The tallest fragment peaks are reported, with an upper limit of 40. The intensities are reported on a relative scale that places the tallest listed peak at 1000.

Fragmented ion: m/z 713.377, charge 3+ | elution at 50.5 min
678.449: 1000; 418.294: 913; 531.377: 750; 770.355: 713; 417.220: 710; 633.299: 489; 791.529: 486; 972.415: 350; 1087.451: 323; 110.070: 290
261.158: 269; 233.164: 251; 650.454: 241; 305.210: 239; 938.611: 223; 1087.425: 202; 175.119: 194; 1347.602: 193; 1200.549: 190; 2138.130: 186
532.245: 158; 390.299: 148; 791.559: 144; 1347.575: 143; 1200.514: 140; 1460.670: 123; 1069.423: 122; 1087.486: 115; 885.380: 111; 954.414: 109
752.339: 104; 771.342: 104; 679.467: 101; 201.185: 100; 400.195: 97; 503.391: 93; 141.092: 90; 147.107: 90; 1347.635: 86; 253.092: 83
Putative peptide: [+304.2054]-ILFIFIDSDHTDNQR
Match probability: 0.99
Modified residues: an iTRAQ 8-plex tag on the N-terminus
Monoisotopic mass: 2137.1111 Da
Source protein: Protein disulfide-isomerase (P4hb, P09103)
Position in protein: 288-302
Protein's organism: Mus musculus
Measured neutral mass: 2137.109 Da
Residues the ladder does not order: N13-Q14
Peak assignments: 110.070 (imm. H), 175.119 (y1), 233.164 (int LF-CO), 253.092 (int DH), 261.158 (int LF), 305.210 (whole tag), 390.299 (a1), 400.195 (y3-NH3), 417.220 (y3), 418.294 (b1), 503.391 (a2), 531.377 (b2), 532.245 (y4), 633.299 (y5), 650.454 (a3), 678.449 (b3), 752.339 (y6-H2O), 770.355 (y6), 791.529 (b4), 885.380 (y7), 938.611 (b5), 954.414 (y8-H2O), 972.415 (y8), 1069.423 (y9-H2O), 1087.451 (y9), 1200.514 (y10), 1347.602 (y11), 1460.670 (y12)

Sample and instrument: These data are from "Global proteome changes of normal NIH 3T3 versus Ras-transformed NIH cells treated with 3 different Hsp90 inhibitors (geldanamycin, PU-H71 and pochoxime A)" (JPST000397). The sample was obtained from Mus musculus. Conditions of this sample: material: cultured fibroblast cells; time: 24 h treatment; medium: DMEM with 10% fetal bovine serum; mixed in run: normal NIH-3T3 and Ras-transformed NIH-3T3 cells treated with vehicle (DMSO), geldanamycin, PU-H71 or pochoxime A. The protease here was trypsin. These spectra were measured on TripleTOF 5600.